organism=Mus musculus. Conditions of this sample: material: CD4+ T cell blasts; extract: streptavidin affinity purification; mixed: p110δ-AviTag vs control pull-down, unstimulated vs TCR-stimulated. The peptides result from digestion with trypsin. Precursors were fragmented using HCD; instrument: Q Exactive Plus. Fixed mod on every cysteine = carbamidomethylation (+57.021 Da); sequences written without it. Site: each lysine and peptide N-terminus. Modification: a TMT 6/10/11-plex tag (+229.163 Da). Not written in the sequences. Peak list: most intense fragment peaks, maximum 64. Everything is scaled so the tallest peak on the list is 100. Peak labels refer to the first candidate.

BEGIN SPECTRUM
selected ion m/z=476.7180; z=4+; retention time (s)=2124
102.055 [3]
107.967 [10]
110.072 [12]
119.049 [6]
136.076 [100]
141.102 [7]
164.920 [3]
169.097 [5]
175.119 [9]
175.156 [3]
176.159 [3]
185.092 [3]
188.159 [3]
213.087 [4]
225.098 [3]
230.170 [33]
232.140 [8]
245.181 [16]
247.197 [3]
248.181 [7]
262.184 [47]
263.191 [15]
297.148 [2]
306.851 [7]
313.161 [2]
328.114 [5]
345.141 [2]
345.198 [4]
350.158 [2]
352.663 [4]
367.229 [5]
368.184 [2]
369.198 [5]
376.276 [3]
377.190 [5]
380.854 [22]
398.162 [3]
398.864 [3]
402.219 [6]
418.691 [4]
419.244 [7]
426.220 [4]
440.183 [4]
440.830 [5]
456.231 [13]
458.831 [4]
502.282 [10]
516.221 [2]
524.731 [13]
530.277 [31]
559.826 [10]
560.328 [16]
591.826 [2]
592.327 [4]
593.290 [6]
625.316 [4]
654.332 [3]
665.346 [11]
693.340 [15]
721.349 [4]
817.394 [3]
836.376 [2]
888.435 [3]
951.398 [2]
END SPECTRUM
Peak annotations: 136.076: Imm-Y; 230.170: cleaved tag; 530.277: b3; 693.340: b4; 524.731: y9^2; 456.231: y4; 110.072: Imm-H; 665.346: a4; 502.282: a3; 175.119: y1; 232.140: y2; 402.219: b2; 593.290: y5; 328.114: int PDD; 369.198: y3; 213.087: int PD; 352.663: y6-NH3^2; 345.198: b1; 721.349: y6; 418.691: y7^2; 225.098: int HS; 185.092: int PD-CO; 350.158: y9^3; 836.376: y7; 951.398: y8; 516.221: y9-NH3^2; 297.148: y5^2
Rank 1: DGQYYPDDQHSHGR
Probability correct: 99%
Close rivals: nothing close
Theoretical neutral mass: 1902.8448 Da
Precursor error: -1.0 ppm
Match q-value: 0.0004
Neutral mass: 1902.843 Da